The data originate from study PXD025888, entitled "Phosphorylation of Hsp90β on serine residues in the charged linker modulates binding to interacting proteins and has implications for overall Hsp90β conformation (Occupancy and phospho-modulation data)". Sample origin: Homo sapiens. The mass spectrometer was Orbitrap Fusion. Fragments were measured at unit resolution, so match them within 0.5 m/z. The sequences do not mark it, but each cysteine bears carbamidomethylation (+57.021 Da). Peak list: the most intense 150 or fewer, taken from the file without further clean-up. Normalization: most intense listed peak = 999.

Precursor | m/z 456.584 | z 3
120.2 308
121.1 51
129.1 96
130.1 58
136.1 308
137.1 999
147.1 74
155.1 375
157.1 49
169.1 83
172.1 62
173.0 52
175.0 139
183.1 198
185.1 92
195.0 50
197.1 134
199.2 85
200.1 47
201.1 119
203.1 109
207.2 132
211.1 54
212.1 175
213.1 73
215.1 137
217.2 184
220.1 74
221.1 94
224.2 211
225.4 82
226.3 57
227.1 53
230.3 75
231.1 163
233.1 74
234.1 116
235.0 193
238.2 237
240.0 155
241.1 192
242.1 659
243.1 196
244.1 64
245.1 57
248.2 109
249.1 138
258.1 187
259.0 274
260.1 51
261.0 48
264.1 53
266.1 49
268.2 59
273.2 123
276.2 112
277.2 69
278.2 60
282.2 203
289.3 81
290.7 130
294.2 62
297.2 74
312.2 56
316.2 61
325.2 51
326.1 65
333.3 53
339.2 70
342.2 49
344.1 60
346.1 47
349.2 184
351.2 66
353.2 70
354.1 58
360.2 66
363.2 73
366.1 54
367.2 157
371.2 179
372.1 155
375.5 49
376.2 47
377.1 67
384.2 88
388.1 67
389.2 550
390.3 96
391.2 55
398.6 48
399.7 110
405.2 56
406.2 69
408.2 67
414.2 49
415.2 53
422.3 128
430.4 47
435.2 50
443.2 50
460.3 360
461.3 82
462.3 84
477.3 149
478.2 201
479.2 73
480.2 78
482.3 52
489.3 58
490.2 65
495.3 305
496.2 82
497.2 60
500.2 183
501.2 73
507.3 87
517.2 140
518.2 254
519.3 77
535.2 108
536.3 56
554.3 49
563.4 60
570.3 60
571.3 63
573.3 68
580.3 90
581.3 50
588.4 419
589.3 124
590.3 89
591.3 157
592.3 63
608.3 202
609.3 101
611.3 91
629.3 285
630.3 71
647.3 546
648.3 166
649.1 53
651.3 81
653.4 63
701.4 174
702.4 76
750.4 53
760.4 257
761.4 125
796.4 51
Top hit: TK[Label:13C(6)15N(2)]EQILEEFSK[Label:13C(6)15N(2)] - 0.99
Formula: C48[13C]12H98N10[15N]4O21
Theoretical neutral mass: 1366.7315 Da
Intensity explained: 38%
Backbone bonds with an ion: 9 of 10
Precursor neutral mass: 1366.730 Da
Stretches of unproven order: T1-K2
Annotation: 155.1 = y1 | 242.1 = y2 | 389.2 = y3 | 518.2 = y4 | 647.3 = y5 | 760.4 = y6 | 238.2 = b2 | 367.2 = b3 | 495.3 = b4 | 248.2 = b4++ | 608.3 = b5 | 137.1 = y1-H2O | 224.2 = y2-H2O | 371.2 = y3-H2O | 500.2 = y4-H2O | 221.1 = b2-NH3 | 349.2 = b3-H2O | 477.3 = b4-H2O | 478.2 = b4-NH3 | 339.2 = a3 | 120.2 = imm F | 390.3 = y3 iso1 | 479.2 = b4-NH3 iso1 | 496.2 = b4 iso1 | 519.3 = y4 iso1 | 609.3 = b5 iso1 | 648.3 = y5 iso1 | 761.4 = y6 iso1